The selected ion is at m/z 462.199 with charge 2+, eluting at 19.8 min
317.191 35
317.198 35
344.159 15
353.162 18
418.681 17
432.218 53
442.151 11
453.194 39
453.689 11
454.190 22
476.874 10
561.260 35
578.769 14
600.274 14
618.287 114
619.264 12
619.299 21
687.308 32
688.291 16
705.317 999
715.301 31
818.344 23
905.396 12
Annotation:
  317.191 y(3)
  344.159 y(7)-H2O^2
  353.162 y(7)^2
  418.681 y(8)^2
  432.218 y(4)
  453.194 prec-H2O^2
  453.689 prec-NH3^2
  561.260 y(5)
  600.274 y(6)-H2O
  618.287 y(6)
  687.308 y(7)-H2O
  688.291 y(7)-NH3
  705.317 y(7)
  818.344 y(8)-H2O
Match: SMSGEDAAR [very strong]
Chemical formula: C34H58N12O16S
Monoisotopic mass: 922.3814 Da
Cleavages seen: 6 of 8
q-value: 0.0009
Termini: one end was not made by the enzyme
Stretches of unproven order: A7-R9

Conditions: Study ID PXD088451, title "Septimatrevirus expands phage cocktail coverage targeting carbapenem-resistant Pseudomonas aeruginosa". Digestion of the proteins employed trypsin. Data acquired on timsTOF HT.